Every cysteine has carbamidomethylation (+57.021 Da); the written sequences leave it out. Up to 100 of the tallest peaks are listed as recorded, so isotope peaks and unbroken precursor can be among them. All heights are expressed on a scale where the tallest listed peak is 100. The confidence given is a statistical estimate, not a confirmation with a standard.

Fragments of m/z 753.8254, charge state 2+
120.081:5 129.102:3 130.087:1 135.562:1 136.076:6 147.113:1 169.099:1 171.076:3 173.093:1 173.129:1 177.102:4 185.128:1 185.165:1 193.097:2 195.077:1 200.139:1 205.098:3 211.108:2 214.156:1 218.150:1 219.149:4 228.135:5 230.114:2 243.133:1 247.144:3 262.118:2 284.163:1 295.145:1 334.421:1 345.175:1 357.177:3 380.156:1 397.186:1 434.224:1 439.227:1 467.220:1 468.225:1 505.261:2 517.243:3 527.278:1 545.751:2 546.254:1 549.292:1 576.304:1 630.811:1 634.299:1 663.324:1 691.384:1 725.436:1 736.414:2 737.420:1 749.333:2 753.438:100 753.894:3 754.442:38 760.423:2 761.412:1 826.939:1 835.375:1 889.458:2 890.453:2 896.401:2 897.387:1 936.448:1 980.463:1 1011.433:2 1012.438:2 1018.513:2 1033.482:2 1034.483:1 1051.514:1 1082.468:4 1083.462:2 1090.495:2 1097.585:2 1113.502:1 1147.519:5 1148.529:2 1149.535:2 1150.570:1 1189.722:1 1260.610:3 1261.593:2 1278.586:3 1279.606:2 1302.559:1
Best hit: GFGYADFDSAEEAK
Match probability: 0.99
Runners-up: -
Mods: none | Molecular formula: C67H91N15O25 | Mass error: +3.4 ppm | Matched intensity: 14% | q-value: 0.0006 | Precursor neutral mass: 1505.636 Da | Order not fixed by the main ion series: G1-F2, S9-E12
Peak identities: Y immonium at 136.076, F immonium at 120.081, y10 at 1082.468, a2 at 177.102, y1-H2O at 129.102, b2 at 205.098, y9 at 1011.433, b3 at 262.118, y8 at 896.401, y7 at 749.333, y9 M+1 at 1012.438, y1 at 147.113, y12 at 1302.559, y1-NH3 at 130.087, y2-H2O at 200.139, y2 at 218.150, y6 at 634.299

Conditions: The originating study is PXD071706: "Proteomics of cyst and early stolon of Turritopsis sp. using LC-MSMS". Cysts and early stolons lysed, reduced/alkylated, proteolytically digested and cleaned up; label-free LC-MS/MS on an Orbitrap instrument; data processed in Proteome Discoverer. Sample conditions: organism: Turritopsis sp; material: early stolon; treatment: mechanical injury. Protease: trypsin. Instrument = LTQ Orbitrap; fragmentation = HCD.